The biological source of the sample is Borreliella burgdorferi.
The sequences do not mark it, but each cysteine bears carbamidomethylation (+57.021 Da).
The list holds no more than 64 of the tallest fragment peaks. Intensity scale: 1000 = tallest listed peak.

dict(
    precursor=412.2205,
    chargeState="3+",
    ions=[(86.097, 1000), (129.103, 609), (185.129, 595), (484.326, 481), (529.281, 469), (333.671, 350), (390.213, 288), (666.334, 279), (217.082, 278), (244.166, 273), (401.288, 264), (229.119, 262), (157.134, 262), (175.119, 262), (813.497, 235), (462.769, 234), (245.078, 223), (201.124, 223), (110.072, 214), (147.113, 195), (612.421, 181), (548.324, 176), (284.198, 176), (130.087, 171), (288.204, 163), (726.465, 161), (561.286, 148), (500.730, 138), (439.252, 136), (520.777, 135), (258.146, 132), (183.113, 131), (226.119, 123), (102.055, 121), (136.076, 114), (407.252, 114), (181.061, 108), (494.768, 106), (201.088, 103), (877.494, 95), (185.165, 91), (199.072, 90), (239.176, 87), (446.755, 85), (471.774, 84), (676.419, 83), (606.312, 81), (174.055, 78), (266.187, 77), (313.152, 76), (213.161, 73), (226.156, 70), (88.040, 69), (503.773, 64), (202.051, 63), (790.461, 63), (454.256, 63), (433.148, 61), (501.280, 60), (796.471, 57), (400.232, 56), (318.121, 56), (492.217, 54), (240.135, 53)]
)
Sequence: LDESNKM(+15.99)ILR - 99%
Monoisotopic mass: 1233.6387 Da | Precursor error: +0.8 ppm | Precursor neutral mass: 1233.640 Da | Order not fixed by the main ion series: none
Fragment annotation:
ion	m/z
Imm-L/I	86.097
Imm-D	88.040
Imm-E	102.055
y_1	175.119
a_2	201.124
b_2	229.119
y_2	288.204
y_3	401.288
y_7-CH4SO^2	407.252
y_7^2	439.252
y_8-CH4SO^2	471.774
y_4-CH4SO	484.326
y_8-H2O^2	494.768
y_8^2	503.773
y_9-CH4SO^2	529.281
y_4	548.324
y_9^2	561.286
y_5-CH4SO	612.421
y_5	676.419
y_6-CH4SO	726.465
y_6	790.461
y_7-CH4SO	813.497
y_7	877.494